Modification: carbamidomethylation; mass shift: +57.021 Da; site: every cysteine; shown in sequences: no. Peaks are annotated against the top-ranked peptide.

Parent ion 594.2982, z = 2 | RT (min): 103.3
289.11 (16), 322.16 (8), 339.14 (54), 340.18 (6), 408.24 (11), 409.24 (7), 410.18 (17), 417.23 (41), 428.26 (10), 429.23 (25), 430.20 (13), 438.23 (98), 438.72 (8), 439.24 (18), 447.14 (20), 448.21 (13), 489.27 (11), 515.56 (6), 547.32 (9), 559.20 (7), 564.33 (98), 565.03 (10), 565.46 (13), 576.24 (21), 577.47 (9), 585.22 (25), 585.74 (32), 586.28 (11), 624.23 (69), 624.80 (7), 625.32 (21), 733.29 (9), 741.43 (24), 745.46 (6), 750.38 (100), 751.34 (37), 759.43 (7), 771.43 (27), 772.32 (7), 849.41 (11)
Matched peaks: 289.11 (y2), 417.23 (y3), 564.33 (y4), 750.38 (y5), 849.41 (y6), 489.27 (y7 2+), 339.14 (b3), 438.23 (b4), 624.23 (b5), 771.43 (b6), 733.29 (y5-NH3), 322.16 (b3-NH3), 585.22 (precursor-H2O 2+), 751.34 (y5 13C), 772.32 (b6 13C)
ID: [Gln->pyro-Glu]-QVQVWFQNR
Chance of being right: 99%
Formula: C55H78N16O14
Error: -5.5 ppm
Residues the ladder does not order: Q1-V2, N8-R9

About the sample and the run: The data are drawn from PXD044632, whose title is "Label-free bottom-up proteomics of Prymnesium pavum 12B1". This one is from Prymnesium parvum. The sample: strain: 12B1; material: lyophilized cell pellet; extract: tryptic peptides (urea/SDS lysate). The proteins had been digested by trypsin. Data were collected with CID fragmentation on Orbitrap Fusion. Fragment tolerance: 0.5 m/z.